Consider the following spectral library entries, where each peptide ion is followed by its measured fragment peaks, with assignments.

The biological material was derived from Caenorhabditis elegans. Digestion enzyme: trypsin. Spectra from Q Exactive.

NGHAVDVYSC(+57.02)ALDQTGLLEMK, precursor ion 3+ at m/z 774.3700
178.053 6
200.139 21
210.025 25
219.149 8
227.176 10 internal-LL
228.134 26
242.151 7
272.162 8 internal-TGL
278.152 41 y2
284.195 9 internal-GLL
309.130 8 b3
319.110 5
339.141 6
341.218 21
380.168 21 b4
389.184 20 y3-H2O
407.194 18 y3
414.702 8
428.701 30 b8++
458.924 11
463.210 6 b9-H2O++
472.215 12 b9++
479.238 9 b5
497.723 22
520.274 12 y4
542.250 7
543.240 7
548.784 5
576.256 8 b6-H2O
594.258 19 b6
626.363 21
690.388 53 y6
693.331 100 b7
791.432 44 y7
856.397 32 b8
901.483 7 y8-H2O
902.471 25 y8-NH3
919.483 11 y8
925.426 10 b9-H2O
943.426 10 b9
1016.508 10 y9-H2O
1034.517 70 y9
1083.500 7
1147.605 42 y10
1174.502 29 b11
1218.643 10 y11
1219.648 10 y11 M+1
1287.599 8 b12
Match confidence: 99%

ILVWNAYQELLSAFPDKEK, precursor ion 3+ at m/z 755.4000
157.222 7
159.091 19 imm. W
170.128 6
199.180 100 a2
210.025 9
215.139 9 internal-EL-CO
227.175 87 b2
234.123 9
243.133 8 internal-EL
286.154 12 internal-VW
292.128 10 internal-YQ
309.171 8
378.509 8
486.519 11
616.327 63 y5
619.834 11
718.371 12
763.400 20 y6
799.884 11
834.437 17 y7
876.939 62 y15++
921.463 49 y8
970.474 70
1019.519 43 y17++
1034.557 32 y9
1147.622 15 y10
1276.673 18 y11
1567.821 13 y13
2096.757 13
Match confidence: 99%